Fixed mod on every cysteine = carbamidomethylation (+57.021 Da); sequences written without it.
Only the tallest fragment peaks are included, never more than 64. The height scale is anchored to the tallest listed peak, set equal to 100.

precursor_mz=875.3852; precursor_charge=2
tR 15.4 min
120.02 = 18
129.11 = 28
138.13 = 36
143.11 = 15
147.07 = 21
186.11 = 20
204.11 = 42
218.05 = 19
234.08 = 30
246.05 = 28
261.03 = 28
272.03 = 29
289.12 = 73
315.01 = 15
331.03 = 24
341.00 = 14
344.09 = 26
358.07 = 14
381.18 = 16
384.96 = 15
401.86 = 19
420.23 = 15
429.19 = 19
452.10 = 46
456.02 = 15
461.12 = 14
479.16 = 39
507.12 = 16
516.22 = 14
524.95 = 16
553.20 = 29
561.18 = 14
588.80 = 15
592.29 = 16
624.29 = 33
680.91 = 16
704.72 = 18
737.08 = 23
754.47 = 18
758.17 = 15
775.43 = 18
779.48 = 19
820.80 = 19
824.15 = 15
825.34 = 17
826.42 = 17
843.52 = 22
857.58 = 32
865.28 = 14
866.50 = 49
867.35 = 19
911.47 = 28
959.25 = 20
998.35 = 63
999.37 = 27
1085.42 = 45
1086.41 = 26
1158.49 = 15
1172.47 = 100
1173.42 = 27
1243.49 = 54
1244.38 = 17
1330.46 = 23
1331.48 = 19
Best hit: SSNMSASSSSSLATSMSK 99%
Modifications: none
Calculated monoisotopic mass: 1748.7557 Da
Error: +0.1 ppm
Bonds covered: 12 of 17
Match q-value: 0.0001
Source protein: La-related protein Larp4B (Larp4B, Q9I7T7)
Neutral mass: 1748.756 Da
Residues whose order the peaks leave open: S1-N3, S10-L12, S15-M16
Interpreted peaks:
120.02 = 18 <unknown>
129.11 = 28 <y1-H2O>
138.13 = 36 <unknown>
143.11 = 15 <unknown>
147.07 = 21 <y1>
186.11 = 20 <unknown>
204.11 = 42 <unknown>
218.05 = 19 <unknown>
234.08 = 30 <y2>
246.05 = 28 <unknown>
261.03 = 28 <a3>
272.03 = 29 <b3-NH3>
289.12 = 73 <b3>
315.01 = 15 <unknown>
331.03 = 24 <unknown>
341.00 = 14 <unknown>
344.09 = 26 <unknown>
358.07 = 14 <unknown>
381.18 = 16 <unknown>
384.96 = 15 <unknown>
401.86 = 19 <unknown>
420.23 = 15 <unknown>
429.19 = 19 <unknown>
452.10 = 46 <y4>
456.02 = 15 <unknown>
461.12 = 14 <unknown>
479.16 = 39 <a5>
507.12 = 16 <b5>
516.22 = 14 <unknown>
524.95 = 16 <unknown>
553.20 = 29 <y5>
561.18 = 14 <b6-NH3>
588.80 = 15 <unknown>
592.29 = 16 <unknown>
624.29 = 33 <y6>
680.91 = 16 <unknown>
704.72 = 18 <unknown>
737.08 = 23 <unknown>
754.47 = 18 <unknown>
758.17 = 15 <unknown>
775.43 = 18 <unknown>
779.48 = 19 <unknown>
820.80 = 19 <unknown>
824.15 = 15 <unknown>
825.34 = 17 <unknown>
826.42 = 17 <unknown>
843.52 = 22 <unknown>
857.58 = 32 <unknown>
865.28 = 14 <unknown>
866.50 = 49 <precursor-H2O++>
867.35 = 19 <unknown>
911.47 = 28 <y9>
959.25 = 20 <unknown>
998.35 = 63 <y10>
999.37 = 27 <y10 isotope>
1085.42 = 45 <y11>
1086.41 = 26 <y11 isotope>
1158.49 = 15 <unknown>
1172.47 = 100 <y12>
1173.42 = 27 <y12 isotope>
1243.49 = 54 <y13>
1244.38 = 17 <y13 isotope>
1330.46 = 23 <y14>
1331.48 = 19 <y14 isotope>

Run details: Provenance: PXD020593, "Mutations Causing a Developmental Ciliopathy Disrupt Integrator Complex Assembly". Species listed for the study: Drosophila melanogaster and Homo sapiens. The sample: strain: S2. enzyme=trypsin. The measurements were made on Orbitrap Fusion. Expect fragment mass errors of up to 0.5 m/z.